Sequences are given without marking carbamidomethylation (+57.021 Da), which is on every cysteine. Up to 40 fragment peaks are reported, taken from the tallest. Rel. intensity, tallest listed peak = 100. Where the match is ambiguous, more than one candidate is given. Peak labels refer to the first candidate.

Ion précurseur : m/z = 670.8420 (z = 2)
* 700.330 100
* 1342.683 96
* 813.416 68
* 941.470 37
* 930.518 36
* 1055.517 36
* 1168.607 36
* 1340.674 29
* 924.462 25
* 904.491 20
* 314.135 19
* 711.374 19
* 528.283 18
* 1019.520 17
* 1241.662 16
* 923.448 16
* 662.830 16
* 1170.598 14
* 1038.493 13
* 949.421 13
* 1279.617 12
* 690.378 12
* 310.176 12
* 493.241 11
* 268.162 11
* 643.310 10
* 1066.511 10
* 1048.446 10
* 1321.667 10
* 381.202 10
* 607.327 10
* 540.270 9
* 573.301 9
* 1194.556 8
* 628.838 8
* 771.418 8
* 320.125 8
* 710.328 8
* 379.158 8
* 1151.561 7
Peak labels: b3-H2O = 268.162, y2 = 310.176, int GFD = 320.125, b5 = 528.283, y5 = 643.310, y6 = 700.330, y7 = 813.416, y8 = 941.470, y9-NH3 = 1038.493, y9 = 1055.517, y10 = 1168.607
Peptide call: ATINQIGFDAYK
Probability correct: 99%
Chemical formula: C61H93N15O19
Calculated monoisotopic mass: 1339.6772 Da
Explained intensity: 42%
Bond coverage: 7 of 11
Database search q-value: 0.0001
Protein: Thiol-disulfide isomerase or thioredoxin (SAMN05444388_10221, A0A1M5IB72)
Organism: Flavobacterium johnsoniae
Measured neutral mass: 1339.669 Da
Residues whose order the peaks leave open: A1-T2, F8-A10, Y11-K12

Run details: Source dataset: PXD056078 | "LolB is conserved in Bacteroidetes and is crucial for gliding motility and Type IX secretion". Species sampled: Flavobacterium johnsoniae. Enzyme: trypsin. The data come from timsTOF Pro.